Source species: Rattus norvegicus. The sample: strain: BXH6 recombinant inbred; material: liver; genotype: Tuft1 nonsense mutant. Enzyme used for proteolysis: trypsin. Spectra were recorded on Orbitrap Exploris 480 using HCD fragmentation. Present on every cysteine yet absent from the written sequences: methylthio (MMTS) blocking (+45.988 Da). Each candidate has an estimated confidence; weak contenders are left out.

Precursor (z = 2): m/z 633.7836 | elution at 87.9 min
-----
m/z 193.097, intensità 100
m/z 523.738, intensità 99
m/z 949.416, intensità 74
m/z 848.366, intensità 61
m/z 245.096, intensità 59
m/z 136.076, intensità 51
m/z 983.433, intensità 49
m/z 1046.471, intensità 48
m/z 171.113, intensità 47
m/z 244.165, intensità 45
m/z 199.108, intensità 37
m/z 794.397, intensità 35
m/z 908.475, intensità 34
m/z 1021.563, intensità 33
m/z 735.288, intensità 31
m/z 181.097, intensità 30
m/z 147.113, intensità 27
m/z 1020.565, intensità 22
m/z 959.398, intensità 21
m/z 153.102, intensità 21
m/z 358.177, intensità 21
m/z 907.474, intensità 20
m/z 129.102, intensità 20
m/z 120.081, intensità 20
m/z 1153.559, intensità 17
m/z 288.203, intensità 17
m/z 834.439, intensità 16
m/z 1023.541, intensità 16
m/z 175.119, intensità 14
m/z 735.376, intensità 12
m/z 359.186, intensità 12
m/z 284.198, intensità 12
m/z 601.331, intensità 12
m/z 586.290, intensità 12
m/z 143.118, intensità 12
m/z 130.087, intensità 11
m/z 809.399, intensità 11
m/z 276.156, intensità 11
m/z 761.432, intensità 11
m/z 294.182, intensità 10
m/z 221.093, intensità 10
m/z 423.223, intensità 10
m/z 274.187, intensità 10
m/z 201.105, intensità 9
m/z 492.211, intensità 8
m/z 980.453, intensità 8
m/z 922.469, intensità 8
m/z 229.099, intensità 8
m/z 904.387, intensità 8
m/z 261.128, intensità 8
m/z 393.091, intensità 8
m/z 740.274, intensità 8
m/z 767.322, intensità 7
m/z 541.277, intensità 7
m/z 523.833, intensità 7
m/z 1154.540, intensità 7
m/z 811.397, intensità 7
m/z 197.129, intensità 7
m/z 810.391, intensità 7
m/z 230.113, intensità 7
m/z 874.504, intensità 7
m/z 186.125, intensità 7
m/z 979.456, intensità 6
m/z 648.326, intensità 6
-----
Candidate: GYPTICYFEK
Confidence in the match: 99%
Modifications: only the fixed ones; Theoretical neutral mass: 1265.5461 Da; Error: +5.2 ppm; Matched intensity: 50%; Backbone bonds with an ion: 8 of 9; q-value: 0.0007; Neutral mass: 1265.553 Da
Identified fragments:
120.08  immonium F
129.10  y1-H2O
130.09  y1-NH3
136.08  immonium Y
147.11  y1
171.11  internal PT-CO
181.10  internal PT-H2O
193.10  a2
199.11  internal PT
221.09  b2
276.16  y2
423.22  y3
523.74  y8++
586.29  y4
735.29  y5
848.37  y6
949.42  y7
1046.47  y8